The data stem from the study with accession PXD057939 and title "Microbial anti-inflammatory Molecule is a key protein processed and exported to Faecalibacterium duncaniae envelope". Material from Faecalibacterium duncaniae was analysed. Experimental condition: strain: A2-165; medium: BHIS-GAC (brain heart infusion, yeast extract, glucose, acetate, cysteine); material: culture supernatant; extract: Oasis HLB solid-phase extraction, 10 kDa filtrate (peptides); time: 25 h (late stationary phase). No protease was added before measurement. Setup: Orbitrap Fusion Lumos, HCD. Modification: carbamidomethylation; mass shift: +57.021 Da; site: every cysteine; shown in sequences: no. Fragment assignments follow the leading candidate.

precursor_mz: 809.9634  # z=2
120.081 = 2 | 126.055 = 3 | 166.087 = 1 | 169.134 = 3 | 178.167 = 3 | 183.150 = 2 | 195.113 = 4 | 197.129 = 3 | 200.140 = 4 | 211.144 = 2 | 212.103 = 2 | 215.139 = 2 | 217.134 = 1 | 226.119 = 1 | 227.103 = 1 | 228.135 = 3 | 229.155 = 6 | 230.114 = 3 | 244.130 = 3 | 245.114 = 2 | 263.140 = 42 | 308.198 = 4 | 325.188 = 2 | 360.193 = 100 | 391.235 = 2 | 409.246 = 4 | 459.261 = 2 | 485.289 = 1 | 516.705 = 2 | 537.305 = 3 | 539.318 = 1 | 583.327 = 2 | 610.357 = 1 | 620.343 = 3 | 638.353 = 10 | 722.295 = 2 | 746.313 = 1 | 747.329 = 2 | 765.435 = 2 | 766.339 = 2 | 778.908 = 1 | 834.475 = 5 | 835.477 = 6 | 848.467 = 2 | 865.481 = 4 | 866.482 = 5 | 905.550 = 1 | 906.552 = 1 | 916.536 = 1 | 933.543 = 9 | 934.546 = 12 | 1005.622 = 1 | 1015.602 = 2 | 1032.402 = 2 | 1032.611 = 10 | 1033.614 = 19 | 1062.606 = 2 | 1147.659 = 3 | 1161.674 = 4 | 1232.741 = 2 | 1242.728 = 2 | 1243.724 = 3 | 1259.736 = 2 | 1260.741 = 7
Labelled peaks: y1 +F at 166.087, y2 +P at 263.140, y3 +P at 360.193, y4 +V at 459.261, b2 +NI at 228.135, b3 +P at 325.188, b8 at 865.481, b12 at 1259.736, a2 at 200.140, int PV-CO at 169.134, int IP-CO at 183.150, int PP at 195.113, int PV at 197.129, int IP at 211.144, int TQ-H2O at 212.103, int LT at 215.139, int TQ at 230.114, int IPP at 308.198, int PPLT at 409.246, int PPLTQ at 537.305, int PPLTQT at 638.353, imm. F at 120.081
Top candidate: NIPPLTQTPVVVPPF - high
Elemental formula: C78H123N17O20 | Monoisotopic mass: 1617.9130 Da | Explained intensity: 59% | Bonds covered: 7 of 14 | From protein: Beta-casein (CSN2, P02666) | Position in protein: 88-102 | Measured neutral mass: 1617.912 Da | Stretches of unproven order: N1-I2, P4-T8, P9-V11